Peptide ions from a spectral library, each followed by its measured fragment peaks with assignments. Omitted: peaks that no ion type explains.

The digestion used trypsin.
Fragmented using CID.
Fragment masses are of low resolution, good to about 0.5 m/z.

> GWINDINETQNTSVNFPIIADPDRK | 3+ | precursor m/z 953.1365
pico m/z 357.2, int. 15 b3 / pico m/z 513.0, int. 37 y9^2+ / pico m/z 515.4, int. 30 y4 / pico m/z 568.3, int. 15 b5-H2O / pico m/z 643.3, int. 27 y11^2+ or b11^2+ / pico m/z 683.6, int. 18 y6-H2O /
pico m/z 699.3, int. 15 b6 / pico m/z 701.5, int. 35 y6 / pico m/z 814.5, int. 22 y7 / pico m/z 872.5, int. 71 y23^3+ / pico m/z 1079.9, int. 37 y19^2+ / pico m/z 1136.9, int. 100 y20^2+ /
pico m/z 1242.6, int. 31 y22-H2O^2+ or y22-NH3^2+ / pico m/z 1250.9, int. 50 y22^2+
Reliability: 99%

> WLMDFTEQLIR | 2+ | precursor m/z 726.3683
pico m/z 272.1, int. 23 a2 / pico m/z 300.1, int. 14 b2 / pico m/z 401.2, int. 15 y3 / pico m/z 529.6, int. 27 y4 / pico m/z 546.3, int. 24 b4 / pico m/z 658.6, int. 41 y5 /
pico m/z 693.3, int. 20 b5 / pico m/z 717.6, int. 29 precursor-H2O^2+ / pico m/z 759.5, int. 46 y6 / pico m/z 760.5, int. 16 y6 iso1 / pico m/z 906.6, int. 28 y7 / pico m/z 1021.7, int. 22 y8 /
pico m/z 1152.5, int. 100 y9 / pico m/z 1153.5, int. 48 y9 iso1 / pico m/z 1164.6, int. 31 b9 / pico m/z 1265.7, int. 10 y10 / pico m/z 1277.8, int. 11 b10
Reliability: 99%

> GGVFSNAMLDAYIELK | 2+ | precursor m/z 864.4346
pico m/z 371.2, int. 7 y3-H2O / pico m/z 389.3, int. 11 y3 / pico m/z 502.2, int. 22 y4 / pico m/z 616.2, int. 44 b7-NH3 / pico m/z 617.1, int. 7 b7-NH3 iso1 / pico m/z 633.4, int. 10 b7 /
pico m/z 665.4, int. 25 y5 / pico m/z 747.3, int. 20 b8-NH3 / pico m/z 748.4, int. 11 b8-NH3 iso1 / pico m/z 758.2, int. 25 y13^2+ / pico m/z 851.3, int. 100 y7 / pico m/z 964.5, int. 76 y8 /
pico m/z 965.5, int. 32 y8 iso1 / pico m/z 1045.6, int. 6 b11-H2O / pico m/z 1046.4, int. 12 b11-NH3 / pico m/z 1095.5, int. 90 y9 / pico m/z 1096.6, int. 46 y9 iso1 / pico m/z 1166.6, int. 36 y10 /
pico m/z 1167.6, int. 9 y10 iso1 / pico m/z 1208.6, int. 8 b12-H2O / pico m/z 1226.7, int. 13 b12 / pico m/z 1227.5, int. 7 b12 iso1 / pico m/z 1280.6, int. 38 y11 / pico m/z 1281.7, int. 9 y11 iso1 /
pico m/z 1339.5, int. 9 b13 / pico m/z 1367.7, int. 20 y12 / pico m/z 1468.8, int. 9 b14
Reliability: 99%

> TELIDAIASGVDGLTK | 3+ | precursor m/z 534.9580
pico m/z 203.2, int. 9 a2 / pico m/z 231.2, int. 33 b2 / pico m/z 344.3, int. 9 b3 / pico m/z 388.7, int. 44 y8^2+ / pico m/z 405.4, int. 7 b8-H2O^2+ / pico m/z 414.3, int. 63 b8^2+ /
pico m/z 418.2, int. 23 y4 / pico m/z 424.3, int. 43 y9^2+ / pico m/z 449.0, int. 15 b9-H2O^2+ / pico m/z 457.8, int. 39 b9^2+ / pico m/z 477.5, int. 64 b10-H2O^2+ / pico m/z 480.9, int. 9 y10^2+ /
pico m/z 515.3, int. 14 y5-H2O / pico m/z 632.6, int. 30 y6 / pico m/z 633.5, int. 9 y6 iso1 / pico m/z 643.4, int. 29 b6 / pico m/z 644.5, int. 12 b6 iso1 / pico m/z 678.0, int. 100 y14-H2O^2+ or b14^2+ /
pico m/z 687.1, int. 42 y14^2+ / pico m/z 689.4, int. 75 y7 / pico m/z 690.5, int. 20 y7 iso1 / pico m/z 729.3, int. 7 b15^2+ / pico m/z 756.4, int. 61 b7 / pico m/z 757.4, int. 13 b7 iso1 /
pico m/z 776.4, int. 47 y8 / pico m/z 777.5, int. 19 y8 iso1 / pico m/z 827.6, int. 30 b8 / pico m/z 828.5, int. 9 b8 iso1 / pico m/z 847.4, int. 18 y9 / pico m/z 848.6, int. 10 y9 iso1 /
pico m/z 971.6, int. 7 b10
Reliability: 99%

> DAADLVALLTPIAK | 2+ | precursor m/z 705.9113
pico m/z 428.2, int. 91 y4 / pico m/z 429.2, int. 3 y4 iso1 / pico m/z 486.5, int. 5 b5 / pico m/z 529.2, int. 57 y5 / pico m/z 585.4, int. 13 b6 / pico m/z 642.2, int. 17 y6 /
pico m/z 656.5, int. 11 b7 / pico m/z 697.0, int. 28 precursor-H2O^2+ / pico m/z 737.7, int. 10 y7-H2O / pico m/z 755.7, int. 7 y7 / pico m/z 769.5, int. 25 b8 / pico m/z 826.5, int. 21 y8 /
pico m/z 827.3, int. 6 y8 iso1 / pico m/z 864.5, int. 5 b9-H2O / pico m/z 882.6, int. 64 b9 / pico m/z 907.6, int. 7 y9-H2O / pico m/z 925.8, int. 8 y9 / pico m/z 965.7, int. 13 b10-H2O /
pico m/z 983.6, int. 100 b10 / pico m/z 1153.9, int. 4 y11 / pico m/z 1264.7, int. 4 b13
Reliability: 99%